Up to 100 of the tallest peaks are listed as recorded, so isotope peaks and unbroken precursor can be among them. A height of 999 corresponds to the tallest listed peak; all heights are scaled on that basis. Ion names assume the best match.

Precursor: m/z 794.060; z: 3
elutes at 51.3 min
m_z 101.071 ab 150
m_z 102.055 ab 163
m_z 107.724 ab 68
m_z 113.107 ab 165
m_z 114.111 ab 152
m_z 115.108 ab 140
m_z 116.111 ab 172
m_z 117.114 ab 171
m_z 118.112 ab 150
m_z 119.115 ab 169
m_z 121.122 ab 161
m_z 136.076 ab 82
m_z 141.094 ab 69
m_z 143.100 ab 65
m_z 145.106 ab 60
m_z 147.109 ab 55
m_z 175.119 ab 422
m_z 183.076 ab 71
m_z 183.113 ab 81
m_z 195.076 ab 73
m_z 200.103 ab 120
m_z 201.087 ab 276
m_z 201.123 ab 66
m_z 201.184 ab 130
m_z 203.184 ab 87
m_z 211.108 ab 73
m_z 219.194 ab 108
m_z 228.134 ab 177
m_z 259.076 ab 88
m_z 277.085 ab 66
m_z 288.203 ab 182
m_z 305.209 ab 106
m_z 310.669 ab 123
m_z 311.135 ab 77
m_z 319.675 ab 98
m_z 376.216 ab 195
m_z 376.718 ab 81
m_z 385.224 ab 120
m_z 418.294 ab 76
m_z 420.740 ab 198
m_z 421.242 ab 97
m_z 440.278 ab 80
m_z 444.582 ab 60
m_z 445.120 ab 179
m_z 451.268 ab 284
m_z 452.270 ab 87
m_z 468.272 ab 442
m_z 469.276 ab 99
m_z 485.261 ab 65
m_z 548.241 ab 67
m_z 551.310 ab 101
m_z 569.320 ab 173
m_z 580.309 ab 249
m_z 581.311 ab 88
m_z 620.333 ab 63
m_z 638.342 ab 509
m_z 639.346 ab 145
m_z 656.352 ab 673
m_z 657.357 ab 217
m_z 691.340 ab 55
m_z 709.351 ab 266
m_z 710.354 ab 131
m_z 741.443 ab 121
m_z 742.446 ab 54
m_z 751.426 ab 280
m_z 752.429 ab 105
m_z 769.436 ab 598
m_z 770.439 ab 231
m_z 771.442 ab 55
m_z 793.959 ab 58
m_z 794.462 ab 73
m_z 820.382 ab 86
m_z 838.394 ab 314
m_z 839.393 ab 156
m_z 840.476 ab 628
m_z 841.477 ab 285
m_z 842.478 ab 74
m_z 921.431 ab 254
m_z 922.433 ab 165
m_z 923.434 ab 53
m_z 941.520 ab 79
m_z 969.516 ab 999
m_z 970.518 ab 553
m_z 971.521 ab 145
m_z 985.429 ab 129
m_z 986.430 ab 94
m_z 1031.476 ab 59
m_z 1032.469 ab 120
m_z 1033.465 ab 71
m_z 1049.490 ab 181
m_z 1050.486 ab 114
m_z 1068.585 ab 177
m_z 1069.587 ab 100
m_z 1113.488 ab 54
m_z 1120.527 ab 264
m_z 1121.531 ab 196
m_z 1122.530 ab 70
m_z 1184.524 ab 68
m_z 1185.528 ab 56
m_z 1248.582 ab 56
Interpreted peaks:
mz,ion
101.071,immonium Q
102.055,immonium E
113.107,reporter ion
114.111,reporter ion
115.108,reporter ion
116.111,reporter ion
117.114,reporter ion
118.112,reporter ion
119.115,reporter ion
121.122,reporter ion
136.076,immonium Y
175.119,y1
183.076,internal AE-H2O
183.113,internal SI-H2O
200.103,internal QA
201.087,internal AE
201.123,internal SI
228.134,internal VQ
259.076,internal M(+15.99)E-H2O
277.085,internal M(+15.99)E
288.203,y2
305.209,tag ion
440.278,a1
451.268,y3
452.270,y3+i
468.272,b1
469.276,b1+i
548.241,y8-H2O^2
551.310,b2-H2O
569.320,b2
580.309,y4
581.311,y4+i
638.342,b3-H2O
639.346,b3-H2O+i
656.352,b3
657.357,b3+i
691.340,y5-H2O
709.351,y5
710.354,y5+i
741.443,a4
742.446,a4+i
751.426,b4-H2O
752.429,b4-H2O+i
769.436,b4
770.439,b4+i
771.442,b4+2i
820.382,y6-H2O
838.394,y6
839.393,y6+i
840.476,b5
841.477,b5+i
842.478,b5+2i
921.431,y7-CH4SO
922.433,y7-CH4SO+i
923.434,y7-CH4SO+2i
941.520,a6
969.516,b6
970.518,b6+i
971.521,b6+2i
985.429,y7
986.430,y7+i
1049.490,y8-CH4SO
1050.486,y8-CH4SO+i
1068.585,b7
1069.587,b7+i
1113.488,y8
1120.527,y9-CH4SO
1121.531,y9-CH4SO+i
1122.530,y9-CH4SO+2i
1184.524,y9
1185.528,y9+i
1248.582,y10-CH4SO
Peptide candidates: {"(+304.21)-YTSIAEVQAQM(+15.99)EEEYLR": "99%"}
PTMs: an iTRAQ 8-plex tag on the N-terminus and oxidation on M11 | Theoretical neutral mass: 2379.1571 Da | Bond coverage: 16 of 16 | Protein: Striatin-interacting protein 1 (Strip1, G3V8E2) | Location: 530-546 | Observed mass: 2379.158 Da

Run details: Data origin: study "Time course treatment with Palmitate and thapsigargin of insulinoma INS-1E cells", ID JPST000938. The sample comes from Rattus rattus. The proteins were cleaved with trypsin. Which instrument and fragmentation? LTQ Orbitrap Velos and HCD.